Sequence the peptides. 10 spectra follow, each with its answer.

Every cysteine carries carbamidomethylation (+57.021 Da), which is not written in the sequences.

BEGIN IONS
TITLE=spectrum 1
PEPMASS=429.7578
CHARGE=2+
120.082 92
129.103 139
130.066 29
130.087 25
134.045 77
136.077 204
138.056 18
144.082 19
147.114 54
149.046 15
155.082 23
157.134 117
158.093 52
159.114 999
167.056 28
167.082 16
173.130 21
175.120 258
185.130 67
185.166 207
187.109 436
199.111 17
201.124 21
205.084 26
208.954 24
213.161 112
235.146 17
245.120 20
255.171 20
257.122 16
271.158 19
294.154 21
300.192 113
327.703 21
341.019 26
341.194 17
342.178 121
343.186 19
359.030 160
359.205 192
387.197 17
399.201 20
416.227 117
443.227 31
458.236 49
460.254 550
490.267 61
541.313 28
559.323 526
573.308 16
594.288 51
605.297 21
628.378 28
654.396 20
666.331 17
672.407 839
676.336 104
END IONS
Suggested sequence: SVLVTPSR
Conf.: almost certain, 99%
PTMs: none | Calculated mass: 857.4971 Da | Bonds covered: 5 of 7 | Residues whose order the peaks leave open: S1-V2, P6-S7
What each peak is: 175.120 is y(1) | 359.205 is y(3) | 460.254 is y(4) | 559.323 is y(5) | 672.407 is y(6) | 187.109 is b(2) | 300.192 is b(3) | 158.093 is y(1)-NH3 | 341.194 is y(3)-H2O | 342.178 is y(3)-NH3 | 443.227 is y(4)-NH3 | 541.313 is y(5)-H2O | 271.158 is y(5)-H2O++ | 654.396 is y(6)-H2O | 327.703 is y(6)-H2O++ | 159.114 is a(2) | 173.130 is internal VT-CO | 185.166 is internal VL-CO | 199.111 is internal TP | 201.124 is internal VT | 213.161 is internal VL

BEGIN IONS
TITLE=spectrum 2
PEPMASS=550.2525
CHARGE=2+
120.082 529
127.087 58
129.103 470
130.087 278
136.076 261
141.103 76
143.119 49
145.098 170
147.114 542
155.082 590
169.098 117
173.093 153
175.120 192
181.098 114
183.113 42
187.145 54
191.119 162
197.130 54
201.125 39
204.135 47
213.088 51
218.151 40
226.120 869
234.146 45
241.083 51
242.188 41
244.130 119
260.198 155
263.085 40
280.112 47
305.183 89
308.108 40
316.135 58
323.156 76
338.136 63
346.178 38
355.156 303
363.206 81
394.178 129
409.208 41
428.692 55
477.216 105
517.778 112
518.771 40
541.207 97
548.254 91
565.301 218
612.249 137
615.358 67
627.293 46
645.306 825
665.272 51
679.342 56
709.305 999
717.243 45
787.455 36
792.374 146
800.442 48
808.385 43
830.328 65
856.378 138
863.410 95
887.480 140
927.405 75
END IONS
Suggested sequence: ATAFPAM[+15.9949]CSK
Conf.: almost certain, 99%
PTMs: oxidation on M7 | Calculated mass: 1098.4838 Da | Bonds covered: 8 of 9 | Residues whose order the peaks leave open: A1-T2
What each peak is: 147.114 is y(1) | 234.146 is y(2) | 394.178 is y(3) | 541.207 is y(4) | 612.249 is y(5) | 709.305 is y(6) | 355.156 is y(6)++ | 856.378 is y(7) | 428.692 is y(7)++ | 927.405 is y(8) | 173.093 is b(2) | 244.130 is b(3) | 129.103 is y(1)-H2O | 130.087 is y(1)-NH3 | 477.216 is y(4)-CH4SO | 548.254 is y(5)-CH4SO | 645.306 is y(6)-CH4SO | 323.156 is y(6)-CH4SO++ | 792.374 is y(7)-CH4SO | 863.410 is y(8)-CH4SO | 155.082 is b(2)-H2O | 226.120 is b(3)-H2O | 145.098 is a(2) | 141.103 is internal PA-CO | 169.098 is internal PA | 316.135 is internal PAM[+15.9949] | 120.082 is F immonium

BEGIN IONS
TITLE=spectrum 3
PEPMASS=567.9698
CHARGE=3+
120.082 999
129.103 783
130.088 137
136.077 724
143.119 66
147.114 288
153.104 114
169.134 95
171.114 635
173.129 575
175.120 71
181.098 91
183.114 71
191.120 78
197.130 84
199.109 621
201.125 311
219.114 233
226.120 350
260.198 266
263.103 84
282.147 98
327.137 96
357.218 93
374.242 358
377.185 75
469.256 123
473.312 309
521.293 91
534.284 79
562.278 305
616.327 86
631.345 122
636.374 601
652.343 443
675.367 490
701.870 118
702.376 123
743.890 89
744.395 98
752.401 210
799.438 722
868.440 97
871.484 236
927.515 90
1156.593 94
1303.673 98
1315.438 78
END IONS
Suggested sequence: TPTVFDNKYYVNLK
Conf.: almost certain, 99%
PTMs: none | Calculated mass: 1700.8774 Da | Bonds covered: 12 of 13 | Residues whose order the peaks leave open: N7-K8
What each peak is: 147.114 is y(1) | 260.198 is y(2) | 374.242 is y(3) | 473.312 is y(4) | 636.374 is y(5) | 799.438 is y(6) | 521.293 is y(8)++ | 1156.593 is y(9) | 1303.673 is y(10) | 652.343 is y(10)++ | 701.870 is y(11)++ | 752.401 is y(12)++ | 534.284 is y(13)+++ | 199.109 is b(2) | 129.103 is y(1)-H2O | 130.088 is y(1)-NH3 | 357.218 is y(3)-NH3 | 743.890 is y(12)-NH3++ | 181.098 is b(2)-H2O | 282.147 is b(3)-H2O | 171.114 is a(2) | 173.129 is internal TV-CO | 183.114 is internal TV-H2O | 201.125 is internal TV | 263.103 is internal FD | 327.137 is internal YY | 377.185 is internal YVN | 120.082 is F immonium | 136.077 is Y immonium | 702.376 is y(11)++ isotope | 744.395 is y(12)-NH3++ isotope

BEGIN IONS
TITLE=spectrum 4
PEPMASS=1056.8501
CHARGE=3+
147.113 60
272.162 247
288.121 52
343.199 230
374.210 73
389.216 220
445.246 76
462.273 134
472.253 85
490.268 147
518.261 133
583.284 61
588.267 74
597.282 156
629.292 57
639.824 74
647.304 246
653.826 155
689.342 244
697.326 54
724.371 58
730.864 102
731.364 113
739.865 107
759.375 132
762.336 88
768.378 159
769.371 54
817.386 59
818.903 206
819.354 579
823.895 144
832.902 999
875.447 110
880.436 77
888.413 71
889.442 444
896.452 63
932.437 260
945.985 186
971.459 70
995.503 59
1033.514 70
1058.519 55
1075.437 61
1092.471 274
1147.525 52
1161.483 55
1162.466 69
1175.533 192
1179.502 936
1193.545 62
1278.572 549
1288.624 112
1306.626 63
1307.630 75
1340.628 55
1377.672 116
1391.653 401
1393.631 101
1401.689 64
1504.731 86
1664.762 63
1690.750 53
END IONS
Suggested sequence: TGLAFPHTAHCLATGEILVSCLGDEEGNAK
Conf.: almost certain, 99%
PTMs: only the fixed ones | Calculated mass: 3167.5016 Da | Bonds covered: 23 of 29 | Residues whose order the peaks leave open: T1-L3, P6-H7, T8-A9, G27-A29
What each peak is: 147.113 is y(1) | 389.216 is y(4) | 518.261 is y(5) | 647.304 is y(6) | 762.336 is y(7) | 819.354 is y(8) | 932.437 is y(9) | 1092.471 is y(10) | 1179.502 is y(11) | 1278.572 is y(12) | 1391.653 is y(13) | 1504.731 is y(14) | 817.386 is y(15)++ | 272.162 is b(3) | 343.199 is b(4) | 490.268 is b(5) | 724.371 is b(7) | 896.452 is b(9) | 1033.514 is b(10) | 1193.545 is b(11) | 597.282 is b(11)++ | 1306.626 is b(12) | 653.826 is b(12)++ | 1377.672 is b(13) | 689.342 is b(13)++ | 739.865 is b(14)++ | 768.378 is b(15)++ | 1664.762 is b(16) | 832.902 is b(16)++ | 889.442 is b(17)++ | 945.985 is b(18)++ | 995.503 is b(19)++ | 629.292 is y(6)-H2O | 1075.437 is y(10)-NH3 | 1161.483 is y(11)-H2O | 1162.466 is y(11)-NH3 | 472.253 is b(5)-H2O | 1175.533 is b(11)-H2O | 588.267 is b(11)-H2O++ | 1288.624 is b(12)-H2O | 730.864 is b(14)-H2O++ | 759.375 is b(15)-H2O++ | 823.895 is b(16)-H2O++ | 880.436 is b(17)-H2O++ | 462.273 is a(5) | 288.121 is internal TGE | 731.364 is b(14)-H2O++ isotope | 1307.630 is b(12) isotope

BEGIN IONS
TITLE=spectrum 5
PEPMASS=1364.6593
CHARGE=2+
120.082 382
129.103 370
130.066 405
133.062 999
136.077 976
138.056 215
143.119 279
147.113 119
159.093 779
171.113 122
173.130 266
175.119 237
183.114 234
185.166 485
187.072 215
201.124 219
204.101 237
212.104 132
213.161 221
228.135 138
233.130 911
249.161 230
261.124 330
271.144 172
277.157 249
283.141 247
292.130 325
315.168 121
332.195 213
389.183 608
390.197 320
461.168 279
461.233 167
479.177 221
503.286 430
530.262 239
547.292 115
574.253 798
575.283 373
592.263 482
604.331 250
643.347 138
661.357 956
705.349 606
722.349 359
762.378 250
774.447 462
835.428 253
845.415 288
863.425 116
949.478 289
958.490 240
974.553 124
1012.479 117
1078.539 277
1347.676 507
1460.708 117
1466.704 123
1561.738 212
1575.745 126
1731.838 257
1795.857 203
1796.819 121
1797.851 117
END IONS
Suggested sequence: LYVGNLSWGVDDM[+15.9949]ALENLFNEQGK
Conf.: highly likely, 90%
PTMs: oxidation on M13 | Calculated mass: 2727.2850 Da | Bonds covered: 12 of 23 | Residues whose order the peaks leave open: L1-Y2, V3-N5, L6-W8, G9-D12, M13-L15, Q22-G23
What each peak is: 147.113 is y(1) | 332.195 is y(3) | 461.233 is y(4) | 575.283 is y(5) | 722.349 is y(6) | 835.428 is y(7) | 949.478 is y(8) | 1078.539 is y(9) | 705.349 is y(12)++ | 1795.857 is y(16) | 277.157 is b(2) | 547.292 is b(5) | 129.103 is y(1)-H2O | 315.168 is y(3)-NH3 | 1460.708 is y(13)-CH4SO | 1575.745 is y(14)-CH4SO | 1731.838 is y(16)-CH4SO | 530.262 is b(5)-NH3 | 643.347 is b(6)-NH3 | 249.161 is a(2) | 271.144 is internal VGN | 120.082 is F immonium | 136.077 is Y immonium | 159.093 is W immonium

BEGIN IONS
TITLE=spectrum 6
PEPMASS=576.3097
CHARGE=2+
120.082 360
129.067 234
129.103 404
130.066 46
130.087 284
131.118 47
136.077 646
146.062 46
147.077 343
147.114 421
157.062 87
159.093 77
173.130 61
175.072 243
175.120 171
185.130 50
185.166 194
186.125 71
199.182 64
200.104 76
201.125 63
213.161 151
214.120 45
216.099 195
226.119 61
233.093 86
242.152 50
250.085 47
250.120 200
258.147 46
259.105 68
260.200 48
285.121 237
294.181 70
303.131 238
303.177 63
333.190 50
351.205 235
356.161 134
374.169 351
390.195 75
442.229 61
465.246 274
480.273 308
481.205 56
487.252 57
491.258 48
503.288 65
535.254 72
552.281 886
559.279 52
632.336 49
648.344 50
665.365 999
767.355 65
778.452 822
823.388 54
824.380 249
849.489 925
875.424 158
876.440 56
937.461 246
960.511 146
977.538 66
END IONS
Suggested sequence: SSQALLSNGFK
Conf.: almost certain, 99%
PTMs: none | Calculated mass: 1150.5982 Da | Bonds covered: 9 of 10 | Residues whose order the peaks leave open: none
What each peak is: 147.114 is y(1) | 294.181 is y(2) | 351.205 is y(3) | 465.246 is y(4) | 552.281 is y(5) | 665.365 is y(6) | 333.190 is y(6)++ | 778.452 is y(7) | 849.489 is y(8) | 977.538 is y(9) | 175.072 is b(2) | 303.131 is b(3) | 374.169 is b(4) | 487.252 is b(5) | 129.103 is y(1)-H2O | 130.087 is y(1)-NH3 | 535.254 is y(5)-NH3 | 648.344 is y(6)-NH3 | 960.511 is y(9)-NH3 | 480.273 is y(9)-H2O++ | 157.062 is b(2)-H2O | 285.121 is b(3)-H2O | 356.161 is b(4)-H2O | 147.077 is a(2) | 173.130 is internal LS-CO | 185.130 is internal AL | 200.104 is internal QA | 201.125 is internal LS | 216.099 is internal SQ | 259.105 is internal SNG | 120.082 is F immonium

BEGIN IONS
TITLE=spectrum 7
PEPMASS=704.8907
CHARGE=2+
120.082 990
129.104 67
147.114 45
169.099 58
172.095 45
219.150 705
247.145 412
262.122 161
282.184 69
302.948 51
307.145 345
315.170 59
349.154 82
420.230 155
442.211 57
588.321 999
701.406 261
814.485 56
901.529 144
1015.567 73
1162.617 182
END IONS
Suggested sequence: FVFNSLLPAICK
Conf.: almost certain, 99%
PTMs: only the fixed ones | Calculated mass: 1407.7584 Da | Bonds covered: 9 of 11 | Residues whose order the peaks leave open: F1-V2, P8-A9
What each peak is: 147.114 is y(1) | 307.145 is y(2) | 420.230 is y(3) | 588.321 is y(5) | 701.406 is y(6) | 814.485 is y(7) | 901.529 is y(8) | 1015.567 is y(9) | 247.145 is b(2) | 129.104 is y(1)-H2O | 219.150 is a(2) | 169.099 is internal PA | 262.122 is internal FN | 282.184 is internal LPA | 315.170 is internal NSL | 349.154 is internal FNS | 442.211 is internal PAIC | 120.082 is F immonium

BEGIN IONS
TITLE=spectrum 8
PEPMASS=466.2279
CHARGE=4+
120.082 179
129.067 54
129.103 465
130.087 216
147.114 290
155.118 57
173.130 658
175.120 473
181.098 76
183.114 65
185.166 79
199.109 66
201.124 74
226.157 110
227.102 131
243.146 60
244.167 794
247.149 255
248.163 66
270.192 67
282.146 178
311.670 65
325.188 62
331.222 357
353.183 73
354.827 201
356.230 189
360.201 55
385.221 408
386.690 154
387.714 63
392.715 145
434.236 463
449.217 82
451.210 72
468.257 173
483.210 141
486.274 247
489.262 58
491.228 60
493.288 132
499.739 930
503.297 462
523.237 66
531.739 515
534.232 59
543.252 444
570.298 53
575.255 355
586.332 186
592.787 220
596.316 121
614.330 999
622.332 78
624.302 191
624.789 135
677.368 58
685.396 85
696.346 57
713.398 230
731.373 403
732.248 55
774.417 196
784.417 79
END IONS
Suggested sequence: RIDTQVSPEEM[+15.9949]NDRR
Conf.: almost certain, 99%
PTMs: oxidation on M11 | Calculated mass: 1860.8748 Da | Bonds covered: 9 of 14 | Residues whose order the peaks leave open: R1-I2, E9-D13
What each peak is: 175.120 is y(1) | 331.222 is y(2) | 483.210 is y(7)++ | 531.739 is y(8)++ | 354.827 is y(8)+++ | 575.255 is y(9)++ | 624.789 is y(10)++ | 270.192 is b(2) | 385.221 is b(3) | 486.274 is b(4) | 614.330 is b(5) | 713.398 is b(6) | 451.210 is y(7)-CH4SO++ | 499.739 is y(8)-CH4SO++ | 543.252 is y(9)-CH4SO++ | 592.787 is y(10)-CH4SO++ | 468.257 is b(4)-H2O | 596.316 is b(5)-H2O | 586.332 is a(5)

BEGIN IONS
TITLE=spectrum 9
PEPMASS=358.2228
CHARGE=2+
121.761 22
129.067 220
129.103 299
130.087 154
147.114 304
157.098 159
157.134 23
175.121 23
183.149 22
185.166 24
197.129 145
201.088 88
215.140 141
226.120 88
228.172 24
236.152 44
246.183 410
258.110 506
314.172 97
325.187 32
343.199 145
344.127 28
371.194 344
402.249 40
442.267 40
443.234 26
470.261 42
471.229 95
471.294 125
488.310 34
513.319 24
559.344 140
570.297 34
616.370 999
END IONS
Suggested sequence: VGAEIVK
Conf.: highly likely, 95%
PTMs: none | Calculated mass: 714.4276 Da | Bonds covered: 5 of 6 | Residues whose order the peaks leave open: E4-I5
What each peak is: 147.114 is y(1) | 246.183 is y(2) | 488.310 is y(4) | 559.344 is y(5) | 616.370 is y(6) | 157.098 is b(2) | 470.261 is b(5) | 130.087 is y(1)-NH3 | 228.172 is y(2)-H2O | 129.103 is a(2) | 442.267 is a(5) | 129.067 is internal GA | 201.088 is internal AE | 258.110 is internal GAE | 314.172 is internal AEI | 371.194 is internal GAEI

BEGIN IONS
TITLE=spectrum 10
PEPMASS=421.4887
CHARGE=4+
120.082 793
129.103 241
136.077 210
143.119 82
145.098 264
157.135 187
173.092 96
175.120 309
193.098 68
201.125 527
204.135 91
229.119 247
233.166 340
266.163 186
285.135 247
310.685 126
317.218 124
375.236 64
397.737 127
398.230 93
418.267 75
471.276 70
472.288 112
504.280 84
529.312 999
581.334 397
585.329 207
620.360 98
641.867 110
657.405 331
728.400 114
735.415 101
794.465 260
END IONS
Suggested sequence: VETAIDLFHKPSGIR
Conf.: almost certain, 99%
PTMs: none | Calculated mass: 1681.9152 Da | Bonds covered: 8 of 14 | Residues whose order the peaks leave open: V1-E2, T3-A4, D6-L7, P11-I14
What each peak is: 175.120 is y(1) | 529.312 is y(5) | 657.405 is y(6) | 794.465 is y(7) | 397.737 is y(7)++ | 471.276 is y(8)++ | 585.329 is y(10)++ | 641.867 is y(11)++ | 229.119 is b(2) | 201.125 is a(2) | 145.098 is internal TA-CO | 173.092 is internal TA | 266.163 is internal HK | 285.135 is internal FH | 120.082 is F immonium

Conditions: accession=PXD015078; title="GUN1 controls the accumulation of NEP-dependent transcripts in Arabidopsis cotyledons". Species: Arabidopsis thaliana. Proteins were cut into peptides with trypsin. Instrument = Q Exactive.